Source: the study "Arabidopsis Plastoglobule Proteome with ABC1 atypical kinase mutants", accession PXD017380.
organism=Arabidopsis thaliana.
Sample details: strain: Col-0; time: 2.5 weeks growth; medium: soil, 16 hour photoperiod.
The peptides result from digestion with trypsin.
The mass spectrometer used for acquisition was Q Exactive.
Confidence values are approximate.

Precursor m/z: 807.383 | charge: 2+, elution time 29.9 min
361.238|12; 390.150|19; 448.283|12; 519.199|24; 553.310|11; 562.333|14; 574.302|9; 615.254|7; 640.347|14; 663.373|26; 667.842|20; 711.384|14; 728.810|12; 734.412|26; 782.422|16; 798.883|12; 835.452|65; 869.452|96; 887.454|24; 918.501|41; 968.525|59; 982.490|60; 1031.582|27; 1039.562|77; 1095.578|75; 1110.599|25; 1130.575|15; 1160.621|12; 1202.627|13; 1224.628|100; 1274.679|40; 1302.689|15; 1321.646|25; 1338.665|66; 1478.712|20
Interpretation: M[+15.9949]QNELM[+15.9949]TATNSLTK, very high
Modified residues: oxidation on M1 and oxidation on M6 | Chemical formula: C64H112N18O26S2 | Measured neutral mass: 1612.751 Da
Annotation: 1224.628 (y11) | 1095.578 (y10) | 1338.665 (y12) | 835.452 (y8) | 982.490 (y9) | 918.501 (y9-CH4SO) | 1031.582 (y10-CH4SO) | 663.373 (y6) | 734.412 (y7) | 1321.646 (y12-NH3) | 519.199 (b4) | 390.150 (b3) | 562.333 (y5) | 448.283 (y4) | 361.238 (y3) | 1160.621 (y11-CH4SO) | 798.883 (prec-NH3^2) | 615.254 (b5-NH3)